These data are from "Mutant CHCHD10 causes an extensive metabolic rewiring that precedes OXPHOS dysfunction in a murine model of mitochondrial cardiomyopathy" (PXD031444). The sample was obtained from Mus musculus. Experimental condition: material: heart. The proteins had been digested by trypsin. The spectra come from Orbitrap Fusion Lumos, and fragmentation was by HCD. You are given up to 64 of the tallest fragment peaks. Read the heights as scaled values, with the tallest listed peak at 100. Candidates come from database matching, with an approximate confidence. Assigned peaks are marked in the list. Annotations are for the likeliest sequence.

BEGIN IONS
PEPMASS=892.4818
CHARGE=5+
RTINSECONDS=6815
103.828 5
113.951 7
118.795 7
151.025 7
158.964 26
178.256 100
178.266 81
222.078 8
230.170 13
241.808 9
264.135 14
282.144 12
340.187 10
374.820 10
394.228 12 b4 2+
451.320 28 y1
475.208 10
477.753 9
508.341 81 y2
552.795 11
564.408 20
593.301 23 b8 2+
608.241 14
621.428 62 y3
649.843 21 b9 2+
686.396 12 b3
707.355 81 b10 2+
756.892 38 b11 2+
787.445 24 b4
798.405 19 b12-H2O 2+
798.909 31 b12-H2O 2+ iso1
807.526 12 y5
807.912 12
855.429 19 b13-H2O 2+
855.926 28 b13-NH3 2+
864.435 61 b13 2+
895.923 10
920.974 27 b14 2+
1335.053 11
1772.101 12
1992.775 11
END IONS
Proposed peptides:
1) (tmtpro)-MIHTPDADLDVTNILQADEPTTLATNTLDLNSVLGK(tmtpro)	very likely
Modifications: a TMTpro tag on the N-terminus and a TMTpro tag on K36
Mass error: +5.1 ppm
Protein: Aminoacyl tRNA synthase complex-interacting multifunctional protein 2 (Aimp2, Q8R010)
Protein positions: 79-114
Measured neutral mass: 4457.373 Da
Order not shown by the fragments: M1-H3, P5-D8, T12-N13, L15-N31, S32-V33